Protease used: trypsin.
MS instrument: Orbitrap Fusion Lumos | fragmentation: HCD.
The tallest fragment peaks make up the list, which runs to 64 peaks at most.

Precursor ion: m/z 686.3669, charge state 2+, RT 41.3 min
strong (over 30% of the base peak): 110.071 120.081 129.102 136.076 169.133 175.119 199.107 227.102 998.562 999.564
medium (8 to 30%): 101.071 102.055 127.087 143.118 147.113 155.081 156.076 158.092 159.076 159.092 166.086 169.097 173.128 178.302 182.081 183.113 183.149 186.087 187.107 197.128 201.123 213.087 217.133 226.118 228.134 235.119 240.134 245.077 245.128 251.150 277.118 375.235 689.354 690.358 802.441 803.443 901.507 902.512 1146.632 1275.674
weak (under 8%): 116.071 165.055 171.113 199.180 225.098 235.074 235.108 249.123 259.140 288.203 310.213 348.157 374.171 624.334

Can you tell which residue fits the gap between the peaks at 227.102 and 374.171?
The separation is 147.069, consistent with phenylalanine (F) at residue mass 147.068.

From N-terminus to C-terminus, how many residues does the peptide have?
Residue count: 12.

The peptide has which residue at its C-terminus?
Residue: arginine (R).

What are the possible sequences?
1. PEFPVINAEVTR	99%

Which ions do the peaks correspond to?
imm. E at 102.055; imm. F at 120.081; y1-NH3 at 158.092; y1 at 175.119; a2 at 199.107; b2 at 227.102; y2-NH3 at 259.140; PVI internal at 310.213; b3 at 374.171; y3 at 375.235; PVINAE internal at 624.334; y6 at 689.354; y7 at 802.441; y8 at 901.507; y9 at 998.562

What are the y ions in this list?
y1, y3, y6, y7, y8 and y9.

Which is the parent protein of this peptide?
EGF-like domain-containing protein (O3P69_018879, A0AAW0SV96), residues 174 to 185.

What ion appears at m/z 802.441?
What appears at m/z 802.441 is y7, namely the last 7 residues (INAEVTR), charge 1+.

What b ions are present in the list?
b2 and b3.